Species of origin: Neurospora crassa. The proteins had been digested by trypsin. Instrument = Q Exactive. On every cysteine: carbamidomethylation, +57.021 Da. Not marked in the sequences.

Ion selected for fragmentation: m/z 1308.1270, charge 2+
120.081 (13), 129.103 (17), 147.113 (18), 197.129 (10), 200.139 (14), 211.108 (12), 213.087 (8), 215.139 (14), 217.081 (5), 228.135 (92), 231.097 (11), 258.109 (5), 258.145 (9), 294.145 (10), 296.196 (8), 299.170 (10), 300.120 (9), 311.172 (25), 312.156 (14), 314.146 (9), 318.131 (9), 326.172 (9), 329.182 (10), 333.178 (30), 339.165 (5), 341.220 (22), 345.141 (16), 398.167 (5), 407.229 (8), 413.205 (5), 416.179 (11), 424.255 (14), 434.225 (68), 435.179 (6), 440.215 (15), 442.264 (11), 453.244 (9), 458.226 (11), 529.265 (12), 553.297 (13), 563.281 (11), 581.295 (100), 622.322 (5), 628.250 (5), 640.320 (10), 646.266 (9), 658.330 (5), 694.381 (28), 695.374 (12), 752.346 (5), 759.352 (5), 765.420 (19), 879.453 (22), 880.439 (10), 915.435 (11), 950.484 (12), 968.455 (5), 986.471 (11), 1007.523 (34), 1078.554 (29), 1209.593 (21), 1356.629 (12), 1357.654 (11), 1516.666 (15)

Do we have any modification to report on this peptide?
Nope.

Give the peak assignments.
  147.113 y1 +K
  333.178 y3 +GE
  434.225 y4 +T
  581.295 y5 +F
  694.381 y6 +I
  765.420 y7 +A
  879.453 y8 +N
  950.484 y9 +A
  1007.523 y10 +G
  1078.554 y11 +A
  1209.593 y12 +M
  1516.666 y14 +CF
  228.135 b2 +IN
  341.220 b3 +L
  442.264 b4 +T
  658.330 b6 +ES
  915.435 b8 +EQ
  986.471 b9 +A
  129.103 y1-H2O
  258.145 y2-H2O
  563.281 y5-H2O
  211.108 b2-NH3
  424.255 b4-H2O
  553.297 b5-H2O
  640.320 b6-H2O
  968.455 b9-H2O
  200.139 a2
  197.129 int(LT-H2O)
  213.087 int(TE-H2O)
  215.139 int(LT)
  217.081 int(ES)
  231.097 int(TE)
  258.109 int(EQ)
  299.170 int(NAI)
  300.120 int(TES-H2O)
  311.172 int(NLT-H2O)
  314.146 int(AGAN)
  318.131 int(TES)
  329.182 int(NLT)
  345.141 int(SEQ)
  416.179 int(SEQA)
  458.226 int(NLTE)
  120.081 immonium F

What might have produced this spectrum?
1. INLTESEQALCFMAGANAIFTGEK	99%

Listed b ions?
b2, b3, b4, b6, b8 and b9.

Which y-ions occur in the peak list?
y1, y3, y4, y5, y6, y7, y8, y9, y10, y11, y12 and y14.

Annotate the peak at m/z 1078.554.
m/z 1078.554 corresponds to y11, i.e. the last 11 residues (AGANAIFTGEK), charge 1+.

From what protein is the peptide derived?
biotin synthase (bio-1, Q7RXK2), residues 357 to 380.